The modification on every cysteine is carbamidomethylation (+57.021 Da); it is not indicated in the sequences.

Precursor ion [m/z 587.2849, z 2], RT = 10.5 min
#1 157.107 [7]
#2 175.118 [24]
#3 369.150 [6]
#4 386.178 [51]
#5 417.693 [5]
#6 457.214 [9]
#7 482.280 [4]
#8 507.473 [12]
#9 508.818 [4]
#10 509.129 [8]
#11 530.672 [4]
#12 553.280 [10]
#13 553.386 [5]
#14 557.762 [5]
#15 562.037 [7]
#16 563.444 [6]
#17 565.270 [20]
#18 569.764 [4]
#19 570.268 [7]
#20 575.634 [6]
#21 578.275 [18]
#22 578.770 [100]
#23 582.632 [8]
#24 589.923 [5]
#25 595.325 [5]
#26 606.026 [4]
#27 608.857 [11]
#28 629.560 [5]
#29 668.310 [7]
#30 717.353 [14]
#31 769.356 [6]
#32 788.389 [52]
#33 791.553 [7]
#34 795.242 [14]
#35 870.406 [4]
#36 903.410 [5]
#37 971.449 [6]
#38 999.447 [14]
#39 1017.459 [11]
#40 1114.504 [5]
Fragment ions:
* 175.118 = y(1)
* 717.353 = y(6)
* 788.389 = y(7)
* 903.410 = y(8)
* 1017.459 = y(9)
* 386.178 = b(3)
* 457.214 = b(4)
* 668.310 = b(6)
* 769.356 = b(7)
* 870.406 = b(8)
* 999.447 = b(9)
* 157.107 = y(1)-H2O
* 369.150 = b(3)-NH3
* 971.449 = a(9)
* 578.275 = precursor-H2O++
* 578.770 = precursor-NH3++
Call: RNDAPNTTER
Chance of being right: 99%
Also possible: none close
Modified residues: none; Monoisotopic mass: 1172.5534 Da; Intensity explained: 66%; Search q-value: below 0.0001; Observed mass: 1172.555 Da

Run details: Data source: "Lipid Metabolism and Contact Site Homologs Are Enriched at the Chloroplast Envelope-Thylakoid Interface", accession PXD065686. The sample material stems from Lathyrus oleraceus. The sample: material: chloroplast membrane fraction; extract: sucrose gradient membrane fraction, in-gel tryptic digest. Digestion protease: trypsin. Note that the instrument was Orbitrap Eclipse.